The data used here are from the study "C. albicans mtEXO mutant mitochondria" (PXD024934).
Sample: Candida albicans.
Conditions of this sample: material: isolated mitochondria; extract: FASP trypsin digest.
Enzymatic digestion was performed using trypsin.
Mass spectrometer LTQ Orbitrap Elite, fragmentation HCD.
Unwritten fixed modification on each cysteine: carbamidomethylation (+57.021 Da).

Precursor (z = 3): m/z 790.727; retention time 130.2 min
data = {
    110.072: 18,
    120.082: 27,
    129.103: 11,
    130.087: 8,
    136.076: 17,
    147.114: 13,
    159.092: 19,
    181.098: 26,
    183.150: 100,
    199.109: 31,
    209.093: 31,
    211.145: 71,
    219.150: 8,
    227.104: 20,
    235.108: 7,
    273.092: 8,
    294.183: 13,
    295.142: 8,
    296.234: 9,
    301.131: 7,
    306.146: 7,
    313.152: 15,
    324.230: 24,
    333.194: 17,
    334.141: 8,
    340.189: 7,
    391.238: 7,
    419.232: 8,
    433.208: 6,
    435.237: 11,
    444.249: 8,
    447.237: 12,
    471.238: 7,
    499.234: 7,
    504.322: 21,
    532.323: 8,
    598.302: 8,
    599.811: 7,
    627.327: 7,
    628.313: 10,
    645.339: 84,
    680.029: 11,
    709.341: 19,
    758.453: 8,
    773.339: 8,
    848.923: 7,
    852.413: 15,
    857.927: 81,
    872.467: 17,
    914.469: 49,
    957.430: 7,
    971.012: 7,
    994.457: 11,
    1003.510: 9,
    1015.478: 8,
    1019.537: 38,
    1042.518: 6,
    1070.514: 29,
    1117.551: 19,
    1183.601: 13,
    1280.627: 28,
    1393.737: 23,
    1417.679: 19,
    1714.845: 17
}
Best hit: FVVDVAAPVENDVFDQESYVK
Confidence: low, 60%
Close rivals: YAAMNASINKATNEETATLEVK at M+1 (very low, 5%)
Different peptides fit this precursor.
Precursor neutral mass: 2369.159 Da
Fragment matches under the best match: y_1+ (147.114), y_8+ (1015.478), y_1-H2O+ (129.103), y_1-NH3+ (130.087), y_8-H2O++ (499.234), a_2+ (219.150), immonium F (120.082), immonium Y (136.076)